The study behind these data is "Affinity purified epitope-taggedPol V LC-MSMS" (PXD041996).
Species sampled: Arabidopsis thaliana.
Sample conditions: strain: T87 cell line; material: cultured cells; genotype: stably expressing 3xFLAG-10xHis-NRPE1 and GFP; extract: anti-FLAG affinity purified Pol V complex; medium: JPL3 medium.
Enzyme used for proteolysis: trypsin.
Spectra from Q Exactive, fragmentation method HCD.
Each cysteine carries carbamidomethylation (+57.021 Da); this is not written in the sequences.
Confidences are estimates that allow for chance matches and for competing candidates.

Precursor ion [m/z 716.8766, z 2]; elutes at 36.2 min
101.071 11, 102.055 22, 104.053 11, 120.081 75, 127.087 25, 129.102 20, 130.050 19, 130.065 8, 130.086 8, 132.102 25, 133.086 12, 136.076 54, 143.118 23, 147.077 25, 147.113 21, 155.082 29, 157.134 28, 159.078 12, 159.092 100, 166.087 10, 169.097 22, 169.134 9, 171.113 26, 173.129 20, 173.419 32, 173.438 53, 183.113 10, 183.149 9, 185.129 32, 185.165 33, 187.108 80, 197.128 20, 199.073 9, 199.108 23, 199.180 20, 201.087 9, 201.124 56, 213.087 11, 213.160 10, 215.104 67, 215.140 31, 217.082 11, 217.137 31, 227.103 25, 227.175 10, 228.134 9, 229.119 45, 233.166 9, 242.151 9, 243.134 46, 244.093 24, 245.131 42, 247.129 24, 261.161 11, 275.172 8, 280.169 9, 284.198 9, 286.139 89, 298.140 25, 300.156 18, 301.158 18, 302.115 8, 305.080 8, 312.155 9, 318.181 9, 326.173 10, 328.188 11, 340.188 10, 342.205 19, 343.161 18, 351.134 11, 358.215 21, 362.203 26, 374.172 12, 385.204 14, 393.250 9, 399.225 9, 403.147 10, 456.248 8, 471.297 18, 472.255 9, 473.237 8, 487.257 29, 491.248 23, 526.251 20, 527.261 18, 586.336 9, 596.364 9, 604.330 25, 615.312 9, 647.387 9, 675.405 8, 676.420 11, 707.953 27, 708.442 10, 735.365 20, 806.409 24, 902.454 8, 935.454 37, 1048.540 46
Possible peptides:
1. DVAVLEAMLESGAK [99%]
Chemical formula: C61H105N15O22S
Calculated monoisotopic mass: 1431.7279 Da
Intensity explained: 29%
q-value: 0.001
Annotation: 102.06 (imm(E)) | 104.05 (imm(M)) | 129.10 (y1-H2O) | 130.09 (y1-NH3) | 147.11 (y1) | 187.11 (a2) | 201.12 (y2-NH3) | 215.10 (b2) | 275.17 (y3) | 284.20 (internal AVL) | 286.14 (b3) | 342.21 (internal VLE) | 362.20 (y4) | 374.17 (internal MLE) | 385.20 (b4) | 473.24 (y5-H2O) | 491.25 (y5) | 604.33 (y6) | 735.37 (y7) | 806.41 (y8) | 935.45 (y9) | 1048.54 (y10)